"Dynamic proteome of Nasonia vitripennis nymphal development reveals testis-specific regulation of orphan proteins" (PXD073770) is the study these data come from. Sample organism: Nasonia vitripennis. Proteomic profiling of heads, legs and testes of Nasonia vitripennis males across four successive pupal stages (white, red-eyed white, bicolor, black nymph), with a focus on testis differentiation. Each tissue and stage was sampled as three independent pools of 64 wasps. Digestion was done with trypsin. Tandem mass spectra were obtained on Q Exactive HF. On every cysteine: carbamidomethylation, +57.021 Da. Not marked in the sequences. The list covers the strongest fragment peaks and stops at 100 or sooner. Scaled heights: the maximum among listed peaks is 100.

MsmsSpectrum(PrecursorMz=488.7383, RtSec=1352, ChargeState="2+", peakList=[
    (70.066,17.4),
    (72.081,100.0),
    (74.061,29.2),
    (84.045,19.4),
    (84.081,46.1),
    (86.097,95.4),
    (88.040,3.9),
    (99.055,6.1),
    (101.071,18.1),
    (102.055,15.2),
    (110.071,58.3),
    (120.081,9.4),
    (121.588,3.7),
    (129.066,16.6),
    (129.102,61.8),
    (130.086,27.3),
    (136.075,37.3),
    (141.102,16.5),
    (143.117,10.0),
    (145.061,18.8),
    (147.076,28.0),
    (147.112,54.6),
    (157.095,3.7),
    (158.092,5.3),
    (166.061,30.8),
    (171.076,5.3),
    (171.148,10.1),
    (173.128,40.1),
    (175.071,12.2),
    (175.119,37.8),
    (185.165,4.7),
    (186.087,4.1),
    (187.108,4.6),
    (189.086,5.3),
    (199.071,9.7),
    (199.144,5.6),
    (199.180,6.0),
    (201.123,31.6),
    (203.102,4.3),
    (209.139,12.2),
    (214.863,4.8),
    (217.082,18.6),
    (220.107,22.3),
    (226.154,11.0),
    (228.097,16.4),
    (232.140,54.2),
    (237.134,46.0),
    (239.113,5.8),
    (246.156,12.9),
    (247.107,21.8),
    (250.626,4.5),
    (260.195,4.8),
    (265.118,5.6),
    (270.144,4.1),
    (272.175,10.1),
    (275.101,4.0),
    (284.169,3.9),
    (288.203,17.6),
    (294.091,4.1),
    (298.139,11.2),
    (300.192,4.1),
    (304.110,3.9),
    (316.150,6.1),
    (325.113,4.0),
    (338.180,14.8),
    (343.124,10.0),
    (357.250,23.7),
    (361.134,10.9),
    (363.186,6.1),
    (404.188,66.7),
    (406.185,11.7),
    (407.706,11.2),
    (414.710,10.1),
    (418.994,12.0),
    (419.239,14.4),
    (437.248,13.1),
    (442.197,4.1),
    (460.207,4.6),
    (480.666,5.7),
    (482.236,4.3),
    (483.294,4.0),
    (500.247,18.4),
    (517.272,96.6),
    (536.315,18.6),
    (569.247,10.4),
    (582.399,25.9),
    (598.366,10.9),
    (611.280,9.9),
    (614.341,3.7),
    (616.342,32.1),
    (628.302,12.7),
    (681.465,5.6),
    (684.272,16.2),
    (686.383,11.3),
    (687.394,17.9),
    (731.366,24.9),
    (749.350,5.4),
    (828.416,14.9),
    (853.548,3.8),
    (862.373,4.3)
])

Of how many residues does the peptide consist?
10 residues long.

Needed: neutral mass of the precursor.
The neutral mass is 975.462 Da, from (m/z − 1.00728) × 2.

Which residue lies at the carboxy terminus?
Arginine [R].

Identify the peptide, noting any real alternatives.
GSTDVIGDGR (99%)

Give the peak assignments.
175.119 = y1, 232.140 = y2, 404.188 = y4, 517.272 = y5, 616.342 = y6, 731.366 = y7, 145.061 = b2, 361.134 = b4, 460.207 = b5, 158.092 = y1-NH3, 500.247 = y5-NH3, 250.626 = y5-NH3^2, 407.706 = y8-H2O^2, 228.097 = b3-H2O, 343.124 = b4-H2O, 442.197 = b5-H2O, 298.139 = internal-TDV-H2O, 316.150 = internal-TDV, 72.081 = imm V, 74.061 = imm T, 86.097 = imm L/I, 88.040 = imm D
Probably mixed in: SSTTSM[+15.9949]TAVPKPLK, charge 3, m/z 488.60; its peaks: 147.112 = y1, 175.071 = b2, 260.195 = y2, 357.250 = y3, 582.399 = y5, 681.465 = y6, 853.548 = y8